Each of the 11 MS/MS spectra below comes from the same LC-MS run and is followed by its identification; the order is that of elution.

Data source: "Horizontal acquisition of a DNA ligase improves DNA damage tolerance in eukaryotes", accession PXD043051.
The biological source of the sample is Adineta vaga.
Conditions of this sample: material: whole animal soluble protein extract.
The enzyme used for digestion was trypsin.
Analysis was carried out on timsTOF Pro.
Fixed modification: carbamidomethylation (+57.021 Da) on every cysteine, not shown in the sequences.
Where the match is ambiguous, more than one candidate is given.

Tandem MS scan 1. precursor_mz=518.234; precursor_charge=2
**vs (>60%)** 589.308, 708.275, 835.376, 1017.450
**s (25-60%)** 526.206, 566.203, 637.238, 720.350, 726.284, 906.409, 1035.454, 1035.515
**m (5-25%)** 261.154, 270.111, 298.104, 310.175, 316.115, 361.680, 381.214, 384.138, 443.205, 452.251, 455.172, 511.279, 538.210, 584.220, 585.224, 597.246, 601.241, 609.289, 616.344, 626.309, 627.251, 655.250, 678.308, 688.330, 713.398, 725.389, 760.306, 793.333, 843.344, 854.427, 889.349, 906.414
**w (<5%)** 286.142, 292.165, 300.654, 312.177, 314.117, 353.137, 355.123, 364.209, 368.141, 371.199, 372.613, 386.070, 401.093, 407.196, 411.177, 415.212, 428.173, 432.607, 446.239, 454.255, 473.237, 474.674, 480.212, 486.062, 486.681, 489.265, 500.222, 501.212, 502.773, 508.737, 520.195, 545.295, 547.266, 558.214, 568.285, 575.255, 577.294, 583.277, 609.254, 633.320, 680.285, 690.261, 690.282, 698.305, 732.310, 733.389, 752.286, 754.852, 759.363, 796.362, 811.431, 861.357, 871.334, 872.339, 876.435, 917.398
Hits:
1) EADMHAAYK | confident, 99%
PTMs: none | Explained intensity: 52%
Ion assignments: 292.165 y2-H2O; 298.104 b3-H2O; 310.175 y2; 316.115 b3; 381.214 y3; 443.205 HAAY internal; 452.251 y4; 455.172 ADMH internal; 566.203 b5-H2O; 584.220 b5; 589.308 y5; 627.251 a6; 637.238 b6-H2O; 655.250 b6; 708.275 b7-H2O; 720.350 y6; 726.284 b7; 835.376 y7; 861.357 a8; 871.334 b8-H2O; 889.349 b8; 906.414 y8; 1035.454 precursor

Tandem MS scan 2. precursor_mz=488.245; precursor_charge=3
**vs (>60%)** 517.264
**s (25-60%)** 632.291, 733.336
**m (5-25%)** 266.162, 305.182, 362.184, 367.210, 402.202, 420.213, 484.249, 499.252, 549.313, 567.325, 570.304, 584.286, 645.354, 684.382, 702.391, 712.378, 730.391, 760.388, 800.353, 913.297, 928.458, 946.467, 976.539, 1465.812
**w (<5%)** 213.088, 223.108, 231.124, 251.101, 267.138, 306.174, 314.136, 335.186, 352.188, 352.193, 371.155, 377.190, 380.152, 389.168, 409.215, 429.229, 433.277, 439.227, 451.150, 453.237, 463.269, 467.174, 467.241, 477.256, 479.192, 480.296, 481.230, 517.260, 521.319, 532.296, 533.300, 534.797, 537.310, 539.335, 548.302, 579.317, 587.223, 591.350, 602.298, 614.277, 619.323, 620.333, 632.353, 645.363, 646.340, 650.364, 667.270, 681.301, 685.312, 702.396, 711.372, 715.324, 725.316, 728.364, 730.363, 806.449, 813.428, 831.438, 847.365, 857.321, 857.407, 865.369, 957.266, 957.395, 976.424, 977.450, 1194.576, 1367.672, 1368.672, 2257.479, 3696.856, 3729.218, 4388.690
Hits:
1) KHTLSYTDPDTGK | confident, 99%
PTMs: none | Explained intensity: 36%
Ion assignments: 266.162 b2; 305.182 y3; 314.136 TDP internal; 367.210 b3; 371.155 PDTG internal; 402.202 y4-H2O; 420.213 y4; 463.269 b4-NH3; 480.296 b4; 499.252 y5-H2O; 517.260 y5; 539.335 a5; 549.313 b5-H2O; 567.325 b5; 614.277 y6-H2O; 632.291 y6; 702.396 a6; 712.378 b6-H2O; 715.324 y7-H2O; 730.391 b6; 733.336 y7; 813.428 b7-H2O; 831.438 b7; 928.458 b8-H2O; 946.467 b8

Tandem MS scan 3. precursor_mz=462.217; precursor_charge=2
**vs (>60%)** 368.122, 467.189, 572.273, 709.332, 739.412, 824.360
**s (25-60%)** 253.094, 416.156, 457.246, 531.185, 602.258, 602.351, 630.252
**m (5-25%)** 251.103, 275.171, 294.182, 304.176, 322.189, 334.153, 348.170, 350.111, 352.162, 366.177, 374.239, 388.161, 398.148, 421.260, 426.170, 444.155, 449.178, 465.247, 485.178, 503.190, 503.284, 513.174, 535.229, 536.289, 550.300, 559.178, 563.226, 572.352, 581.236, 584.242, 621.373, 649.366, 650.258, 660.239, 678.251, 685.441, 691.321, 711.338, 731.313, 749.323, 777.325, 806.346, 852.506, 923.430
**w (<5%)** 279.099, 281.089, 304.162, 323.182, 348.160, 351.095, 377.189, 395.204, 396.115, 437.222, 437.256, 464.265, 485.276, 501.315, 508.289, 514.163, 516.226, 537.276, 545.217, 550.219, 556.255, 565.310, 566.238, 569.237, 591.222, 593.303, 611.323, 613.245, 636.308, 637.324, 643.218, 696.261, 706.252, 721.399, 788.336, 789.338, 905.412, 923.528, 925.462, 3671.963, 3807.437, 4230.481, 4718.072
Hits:
1) VDHDYFK | confident, 99%
PTMs: none | Explained intensity: 54%
Ion assignments: 294.182 y2; 334.153 b3-H2O; 352.162 b3; 368.122 DHD internal; 416.156 HDY internal; 426.170 DYF internal; 449.178 b4-H2O; 457.246 y3; 467.189 b4; 531.185 DHDY internal; 563.226 HDYF internal; 572.273 y4; 602.258 a5; 630.252 b5; 691.321 y5-H2O; 709.332 y5; 749.323 a6; 777.325 b6; 806.346 y6-H2O; 824.360 y6; 923.430 precursor

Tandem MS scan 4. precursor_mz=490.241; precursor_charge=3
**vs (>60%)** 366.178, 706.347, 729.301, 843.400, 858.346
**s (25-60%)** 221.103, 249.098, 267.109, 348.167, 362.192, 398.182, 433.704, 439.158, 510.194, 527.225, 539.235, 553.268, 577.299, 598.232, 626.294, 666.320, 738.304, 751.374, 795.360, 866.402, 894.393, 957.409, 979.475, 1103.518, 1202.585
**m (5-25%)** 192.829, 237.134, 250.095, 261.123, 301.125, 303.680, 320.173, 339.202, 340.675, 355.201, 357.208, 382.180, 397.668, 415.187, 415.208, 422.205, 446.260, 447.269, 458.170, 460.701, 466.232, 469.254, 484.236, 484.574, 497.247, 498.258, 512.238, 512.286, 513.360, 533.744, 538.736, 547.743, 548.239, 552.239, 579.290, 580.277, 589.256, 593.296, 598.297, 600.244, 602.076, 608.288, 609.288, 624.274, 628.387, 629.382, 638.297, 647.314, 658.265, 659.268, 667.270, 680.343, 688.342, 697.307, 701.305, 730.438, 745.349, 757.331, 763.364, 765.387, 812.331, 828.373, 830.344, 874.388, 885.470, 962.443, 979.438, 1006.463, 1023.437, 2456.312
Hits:
1) EHVPYHEMAEVK | fairly confident, 90%
PTMs: none | Explained intensity: 39%
Ion assignments: 249.098 b2-H2O; 267.109 b2; 348.167 b3-H2O; 357.208 y3-H2O; 366.178 b3; 382.180 b6++; 398.182 PYH internal; 422.205 y7++; 446.260 y4; 484.236 precursor-H2O+++; 484.574 precursor-H2O+++ isotope; 527.225 PYHE internal; 538.736 b9-H2O++; 547.743 b9++; 577.299 y5; 598.297 a5; 608.288 b5-H2O; 626.294 b5; 658.265 PYHEM internal; 688.342 y6-H2O; 706.347 y6; 729.301 PYHEMA internal; 745.349 b6-H2O; 843.400 y7; 874.388 b7-H2O; 1006.463 y8; 1023.437 b8; 1103.518 y9; 1202.585 y10

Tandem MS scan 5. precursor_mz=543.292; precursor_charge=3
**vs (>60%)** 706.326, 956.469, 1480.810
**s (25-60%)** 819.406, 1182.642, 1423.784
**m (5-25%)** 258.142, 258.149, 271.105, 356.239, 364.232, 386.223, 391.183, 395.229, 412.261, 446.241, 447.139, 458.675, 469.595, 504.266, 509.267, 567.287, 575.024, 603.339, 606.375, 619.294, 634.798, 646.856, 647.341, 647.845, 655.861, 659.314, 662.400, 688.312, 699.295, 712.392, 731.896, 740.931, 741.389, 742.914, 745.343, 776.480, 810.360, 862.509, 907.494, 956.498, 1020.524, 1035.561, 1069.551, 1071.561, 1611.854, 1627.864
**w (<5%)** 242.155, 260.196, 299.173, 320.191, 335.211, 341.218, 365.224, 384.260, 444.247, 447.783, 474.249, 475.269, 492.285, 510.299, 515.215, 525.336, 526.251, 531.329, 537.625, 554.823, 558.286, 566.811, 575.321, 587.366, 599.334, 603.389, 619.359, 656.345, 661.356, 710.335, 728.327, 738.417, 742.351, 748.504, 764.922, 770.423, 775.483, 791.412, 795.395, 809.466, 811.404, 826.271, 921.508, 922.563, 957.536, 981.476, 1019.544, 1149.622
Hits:
1) FGLQLIHISDLDEK | confident, 99%
PTMs: none | Explained intensity: 60%
Ion assignments: 258.142 y2-H2O; 299.173 GLQ internal; 364.232 LIH internal; 391.183 y3; 446.241 b4; 504.266 y4; 537.625 precursor-NH3+++; 619.294 y5; 619.359 b11++; 646.856 y11-H2O++; 647.341 y11-NH3++; 647.845 y11-NH3++ isotope; 655.861 y11++; 688.312 y6-H2O; 706.326 y6; 712.392 y12++; 731.896 y13-H2O++; 741.389 b13++; 809.466 b7; 819.406 y7; 922.563 b8; 956.469 y8; 1069.551 y9; 1182.642 y10; 1423.784 y12; 1480.810 y13; 1627.864 precursor

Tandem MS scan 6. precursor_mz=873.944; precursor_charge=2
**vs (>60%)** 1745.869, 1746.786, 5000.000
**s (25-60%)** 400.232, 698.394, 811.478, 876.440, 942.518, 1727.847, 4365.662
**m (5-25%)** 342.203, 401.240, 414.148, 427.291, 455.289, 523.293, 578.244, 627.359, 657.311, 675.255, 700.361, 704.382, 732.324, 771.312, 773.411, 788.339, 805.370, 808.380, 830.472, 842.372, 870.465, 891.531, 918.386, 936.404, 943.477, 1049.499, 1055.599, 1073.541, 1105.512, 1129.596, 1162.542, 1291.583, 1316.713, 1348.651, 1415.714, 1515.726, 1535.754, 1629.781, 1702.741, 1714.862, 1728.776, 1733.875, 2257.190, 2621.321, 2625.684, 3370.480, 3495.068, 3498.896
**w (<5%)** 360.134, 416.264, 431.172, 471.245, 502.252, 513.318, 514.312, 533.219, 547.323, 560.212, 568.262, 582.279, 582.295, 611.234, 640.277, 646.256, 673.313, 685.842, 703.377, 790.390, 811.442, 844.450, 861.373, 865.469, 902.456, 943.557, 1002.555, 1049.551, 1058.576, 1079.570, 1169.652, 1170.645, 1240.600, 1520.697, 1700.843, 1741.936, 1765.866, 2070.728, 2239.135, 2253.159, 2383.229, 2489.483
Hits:
1) MGNGAFNLMIANLPQR | confident, 99%
PTMs: none | Explained intensity: 24%
Ion assignments: 360.134 b4; 400.232 y3; 414.148 b5-NH3; 431.172 b5; 513.318 y4; 578.244 b6; 627.359 y5; 675.255 b7-NH3; 698.394 y6; 788.339 b8-NH3; 805.370 b8; 811.478 y7; 918.386 b9-H2O; 936.404 b9; 942.518 y8; 1049.499 b10; 1055.599 y9; 1169.652 y10; 1170.645 y10 isotope; 1316.713 y11

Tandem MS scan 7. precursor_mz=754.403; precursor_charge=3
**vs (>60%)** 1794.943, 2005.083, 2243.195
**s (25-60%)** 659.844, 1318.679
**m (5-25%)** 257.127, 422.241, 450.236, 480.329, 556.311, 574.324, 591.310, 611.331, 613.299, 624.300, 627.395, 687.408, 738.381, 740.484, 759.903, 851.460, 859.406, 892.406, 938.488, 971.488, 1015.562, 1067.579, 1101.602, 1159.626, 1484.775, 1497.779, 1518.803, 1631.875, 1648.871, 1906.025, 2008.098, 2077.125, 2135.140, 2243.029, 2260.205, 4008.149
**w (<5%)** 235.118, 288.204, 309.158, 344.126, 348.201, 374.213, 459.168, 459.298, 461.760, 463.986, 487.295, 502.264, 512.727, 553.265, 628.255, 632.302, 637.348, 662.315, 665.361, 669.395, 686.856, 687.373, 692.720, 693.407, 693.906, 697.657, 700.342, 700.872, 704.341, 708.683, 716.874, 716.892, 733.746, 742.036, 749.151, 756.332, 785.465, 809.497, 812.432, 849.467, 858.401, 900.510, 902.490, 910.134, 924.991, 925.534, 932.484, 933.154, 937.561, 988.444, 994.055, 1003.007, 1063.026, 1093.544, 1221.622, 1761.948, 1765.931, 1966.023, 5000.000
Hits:
1) QGAPIYISLPHLLYAADQYK | confident, 99%
PTMs: none | Explained intensity: 44%
Ion assignments: 235.118 PH internal; 257.127 b3; 348.201 LPH internal; 450.236 b5-NH3; 487.295 PIYI internal; 553.265 y4; 574.324 PIYIS internal; 613.299 b6-NH3; 624.300 y5; 637.348 b12-NH3++; 659.844 y11++; 687.408 PIYISL internal; 693.407 b13-H2O++; 759.903 y13++; 812.432 b8-H2O; 858.401 y7; 971.488 y8; 1159.626 b11-H2O; 1221.622 y10; 1318.679 y11; 1518.803 y13; 1631.875 y14; 1794.943 y15; 2005.083 y17

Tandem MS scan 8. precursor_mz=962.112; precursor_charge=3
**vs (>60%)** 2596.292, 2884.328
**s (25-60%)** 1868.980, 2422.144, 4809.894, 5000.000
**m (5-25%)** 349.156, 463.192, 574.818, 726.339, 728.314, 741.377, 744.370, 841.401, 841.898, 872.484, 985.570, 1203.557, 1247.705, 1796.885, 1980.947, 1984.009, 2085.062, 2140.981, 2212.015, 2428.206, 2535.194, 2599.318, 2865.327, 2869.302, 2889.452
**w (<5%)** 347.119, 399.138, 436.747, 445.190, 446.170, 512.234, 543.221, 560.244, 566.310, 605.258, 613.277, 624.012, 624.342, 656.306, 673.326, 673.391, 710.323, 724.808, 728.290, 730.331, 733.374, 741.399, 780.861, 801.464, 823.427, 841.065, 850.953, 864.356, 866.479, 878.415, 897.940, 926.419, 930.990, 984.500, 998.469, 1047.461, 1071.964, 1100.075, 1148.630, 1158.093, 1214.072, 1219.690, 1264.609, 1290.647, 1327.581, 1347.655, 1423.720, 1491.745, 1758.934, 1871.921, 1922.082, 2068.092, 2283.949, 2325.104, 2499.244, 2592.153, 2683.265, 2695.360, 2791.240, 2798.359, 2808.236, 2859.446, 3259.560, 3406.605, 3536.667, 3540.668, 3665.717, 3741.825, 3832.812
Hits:
1) SNFNPLACWVPSSATNSTGHVSFEFK | fairly confident, 90%
PTMs: only the fixed ones | Explained intensity: 32%
Ion assignments: 349.156 b3; 445.190 b4-H2O; 446.170 b4-NH3; 463.192 b4; 543.221 b5-NH3; 560.244 b5; 656.306 b6-NH3; 673.326 b6; 744.370 b7; 897.940 y17++; 1980.947 y18; 2140.981 y19; 2212.015 y20; 2325.104 y21; 2422.144 y22; 2683.265 y24; 2884.328 precursor

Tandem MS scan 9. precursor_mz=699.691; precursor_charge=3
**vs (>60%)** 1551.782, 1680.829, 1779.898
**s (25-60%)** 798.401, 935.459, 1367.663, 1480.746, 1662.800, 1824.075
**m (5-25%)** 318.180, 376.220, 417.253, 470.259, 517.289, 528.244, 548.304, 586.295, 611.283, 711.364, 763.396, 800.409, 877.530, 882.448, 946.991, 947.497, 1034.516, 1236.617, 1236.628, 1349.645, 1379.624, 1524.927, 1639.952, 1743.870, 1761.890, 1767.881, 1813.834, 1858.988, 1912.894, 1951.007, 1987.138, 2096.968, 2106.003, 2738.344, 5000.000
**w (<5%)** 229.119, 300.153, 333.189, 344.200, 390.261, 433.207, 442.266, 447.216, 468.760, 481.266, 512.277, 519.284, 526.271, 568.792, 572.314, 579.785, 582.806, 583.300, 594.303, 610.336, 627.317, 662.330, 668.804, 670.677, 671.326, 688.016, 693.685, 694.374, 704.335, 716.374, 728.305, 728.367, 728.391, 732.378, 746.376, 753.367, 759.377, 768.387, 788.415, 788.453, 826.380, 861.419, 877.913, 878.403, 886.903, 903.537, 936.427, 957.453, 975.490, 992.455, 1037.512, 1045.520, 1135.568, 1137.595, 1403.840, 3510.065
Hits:
1) FGIVEALMTTVHSYTATQK | confident, 99%
PTMs: none | Explained intensity: 56%
Ion assignments: 229.119 VE internal; 300.153 VEA internal; 318.180 b3; 376.220 y3; 417.253 b4; 548.304 y5; 693.685 precursor-H2O+++; 711.364 y6; 732.378 y13-NH3++; 798.401 y7; 861.419 b16++; 935.459 y8; 946.991 y17++; 947.497 y17++ isotope; 975.490 y18++; 1034.516 y9; 1045.520 b10-H2O; 1135.568 y10; 1236.617 y11; 1349.645 y12-H2O; 1367.663 y12; 1480.746 y13; 1551.782 y14; 1662.800 y15-H2O; 1680.829 y15; 1761.890 y16-H2O; 1779.898 y16

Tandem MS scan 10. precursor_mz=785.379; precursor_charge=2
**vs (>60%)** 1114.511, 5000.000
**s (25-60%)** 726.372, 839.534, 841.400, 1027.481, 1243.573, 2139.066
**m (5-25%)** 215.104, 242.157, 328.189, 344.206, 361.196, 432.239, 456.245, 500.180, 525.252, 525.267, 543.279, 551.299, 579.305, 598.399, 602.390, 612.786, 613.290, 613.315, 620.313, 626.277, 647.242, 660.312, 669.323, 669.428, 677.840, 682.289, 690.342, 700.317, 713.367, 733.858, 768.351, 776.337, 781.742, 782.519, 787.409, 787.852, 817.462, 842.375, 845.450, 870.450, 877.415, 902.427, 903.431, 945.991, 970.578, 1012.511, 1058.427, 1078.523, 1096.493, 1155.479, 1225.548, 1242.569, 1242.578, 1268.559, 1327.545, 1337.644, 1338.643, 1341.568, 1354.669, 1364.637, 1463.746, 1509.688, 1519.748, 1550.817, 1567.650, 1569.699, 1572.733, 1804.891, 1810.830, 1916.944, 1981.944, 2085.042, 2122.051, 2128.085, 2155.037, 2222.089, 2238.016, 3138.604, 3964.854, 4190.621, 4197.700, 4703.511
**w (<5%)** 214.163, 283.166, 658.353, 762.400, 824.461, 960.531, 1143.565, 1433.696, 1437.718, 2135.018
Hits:
1) DVIQSWDFFAWR | confident, 99%
PTMs: none | Explained intensity: 39%
Ion assignments: 215.104 b2; 328.189 b3; 361.196 y2; 432.239 y3; 456.245 b4; 525.267 b5-H2O; 543.279 b5; 579.305 y4; 612.786 y9-H2O++; 613.290 y9-H2O++ isotope; 669.323 y10-H2O++; 726.372 y5; 841.400 y6; 1027.481 y7; 1096.493 y8-H2O; 1114.511 y8; 1225.548 y9-NH3; 1242.569 y9; 1243.573 y9 isotope; 1337.644 y10-H2O; 1338.643 y10-NH3

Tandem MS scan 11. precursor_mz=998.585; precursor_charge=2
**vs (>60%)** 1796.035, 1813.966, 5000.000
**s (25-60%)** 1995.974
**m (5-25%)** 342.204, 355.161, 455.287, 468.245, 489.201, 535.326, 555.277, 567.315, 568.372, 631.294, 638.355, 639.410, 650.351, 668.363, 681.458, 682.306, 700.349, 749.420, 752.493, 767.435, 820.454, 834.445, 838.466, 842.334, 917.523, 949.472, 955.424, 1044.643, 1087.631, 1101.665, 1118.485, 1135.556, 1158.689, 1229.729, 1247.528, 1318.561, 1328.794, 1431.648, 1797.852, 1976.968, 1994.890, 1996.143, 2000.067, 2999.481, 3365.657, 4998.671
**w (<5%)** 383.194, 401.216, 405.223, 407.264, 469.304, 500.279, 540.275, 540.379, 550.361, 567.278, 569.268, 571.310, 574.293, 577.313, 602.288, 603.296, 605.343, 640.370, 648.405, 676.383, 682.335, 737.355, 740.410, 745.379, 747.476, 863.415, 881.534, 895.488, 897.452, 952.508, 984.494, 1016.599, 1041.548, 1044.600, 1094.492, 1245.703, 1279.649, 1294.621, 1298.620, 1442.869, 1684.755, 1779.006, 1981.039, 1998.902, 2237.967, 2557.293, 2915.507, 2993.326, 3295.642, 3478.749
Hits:
1) SLPQEIVAGGPSLVIQFLK | confident, 99%
PTMs: none | Explained intensity: 32%
Ion assignments: 342.204 EIV internal; 355.161 PQE internal; 407.264 y3; 468.245 LPQE internal; 535.326 y4; 555.277 b5; 567.315 PQEIV internal; 640.370 a6; 648.405 y5; 650.351 b6-H2O; 668.363 b6; 747.476 y6; 749.420 b7-H2O; 767.435 b7; 820.454 b8-H2O; 838.466 b8; 895.488 b9; 952.508 b10; 1044.643 y9; 1101.665 y10; 1158.689 y11; 1229.729 y12; 1328.794 y13; 1779.006 y17-NH3; 1796.035 y17; 1996.143 precursor